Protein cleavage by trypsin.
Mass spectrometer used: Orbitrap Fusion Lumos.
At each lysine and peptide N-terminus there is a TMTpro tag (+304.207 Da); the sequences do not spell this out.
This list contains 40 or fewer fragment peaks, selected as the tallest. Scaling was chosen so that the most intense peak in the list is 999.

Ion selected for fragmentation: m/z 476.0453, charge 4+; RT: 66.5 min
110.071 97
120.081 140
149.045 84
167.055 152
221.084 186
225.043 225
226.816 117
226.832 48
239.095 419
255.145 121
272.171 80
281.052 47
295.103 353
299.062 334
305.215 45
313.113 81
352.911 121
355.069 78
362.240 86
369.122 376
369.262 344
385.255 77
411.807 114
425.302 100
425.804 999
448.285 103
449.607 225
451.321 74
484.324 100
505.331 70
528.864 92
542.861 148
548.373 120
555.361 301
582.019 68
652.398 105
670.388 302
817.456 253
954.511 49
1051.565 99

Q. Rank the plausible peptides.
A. KLPHFDAVIPR - 99%

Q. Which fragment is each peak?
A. y2 (272.171); y3 (385.255); y4 (484.324); y5 (555.361); y6 (670.388); y7 (817.456); y8 (954.511); y9 (1051.565); b1 2+ (369.262); b2 2+ (425.804); b4 2+ (542.861); b4 3+ (362.240); b6 3+ (449.607); y2-NH3 (255.145); immonium H (110.071); immonium F (120.081); cleaved tag (305.215)

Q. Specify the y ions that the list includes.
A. y2, y3, y4, y5, y6, y7, y8 and y9.

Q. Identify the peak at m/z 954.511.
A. Assignment for m/z 954.511: y8, i.e. the last 8 residues (HFDAVIPR), charge 1+.